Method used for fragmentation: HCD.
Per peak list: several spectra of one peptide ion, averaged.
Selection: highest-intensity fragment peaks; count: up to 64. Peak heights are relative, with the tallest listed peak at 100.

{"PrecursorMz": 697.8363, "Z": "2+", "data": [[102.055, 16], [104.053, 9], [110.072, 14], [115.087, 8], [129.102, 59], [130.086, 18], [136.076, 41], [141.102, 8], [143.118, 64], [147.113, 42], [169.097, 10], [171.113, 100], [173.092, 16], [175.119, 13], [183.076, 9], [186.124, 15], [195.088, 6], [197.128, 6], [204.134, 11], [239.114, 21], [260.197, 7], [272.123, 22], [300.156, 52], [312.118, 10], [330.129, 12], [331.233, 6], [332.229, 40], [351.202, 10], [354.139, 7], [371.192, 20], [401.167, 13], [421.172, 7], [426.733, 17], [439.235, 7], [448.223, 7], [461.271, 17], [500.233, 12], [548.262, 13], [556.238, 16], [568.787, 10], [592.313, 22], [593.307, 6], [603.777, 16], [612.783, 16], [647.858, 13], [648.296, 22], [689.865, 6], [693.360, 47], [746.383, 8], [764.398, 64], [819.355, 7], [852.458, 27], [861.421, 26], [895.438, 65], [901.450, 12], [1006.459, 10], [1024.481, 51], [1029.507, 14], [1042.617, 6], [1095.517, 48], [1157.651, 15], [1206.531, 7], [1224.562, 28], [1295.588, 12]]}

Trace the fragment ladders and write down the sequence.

Precursor: m/z 697.8363; charge: 2+; neutral mass: 1393.658 Da.

From a start of water plus a proton (19.018), the y ions read from the C-terminal end:
y2 204.134: +185.116 = a gap consistent with G + K
y3 332.229: +128.095 = K
y4 461.271: +129.042 = E
y5 592.313: +131.042 = M
y6 693.360: +101.047 = T
y7 764.398: +71.038 = A
y8 895.438: +131.040 = M
y9 1024.481: +129.043 = E
y10 1095.517: +71.036 = A
y11 1224.562: +129.045 = E
y12 1295.588: +71.026 = A
How far from the last y ion to MH+? 99.08 = V

b series, read from the N-terminus, starting from a proton (1.007):
b2 171.113: +170.106 = a gap consistent with A + V, or G + L/I
b3 300.156: +129.043 = E
b4 371.192: +71.036 = A
b5 500.233: +129.041 = E

From these steps alone: VAEAEMATMEK[gap 185.116].

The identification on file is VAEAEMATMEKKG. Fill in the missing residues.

185.116: KG, 185.116 by calculation
The peptide's calculated mass is 1393.658 Da.

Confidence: 99%
Annotated peaks:
204.134 y_2 +KG
332.229 y_3 +K
461.271 y_4 +E
592.313 y_5 +M
693.360 y_6 +T
764.398 y_7 +A
895.438 y_8 +M
448.223 y_8^2
1024.481 y_9 +E
1095.517 y_10 +A
548.262 y_10^2
1224.562 y_11 +E
612.783 y_11^2
1295.588 y_12 +A
648.296 y_12^2
171.113 b_2 +VA
300.156 b_3 +E
371.192 b_4 +A
500.233 b_5 +E
186.124 y_2-H2O
746.383 y_7-H2O
603.777 y_11-H2O^2
143.118 a_2
173.092 int AT
272.123 int AEA
312.118 int EAE-H2O
330.129 int EAE
401.167 int AEAE
102.055 Imm-E
104.053 Imm-M
593.307 y_5 isotope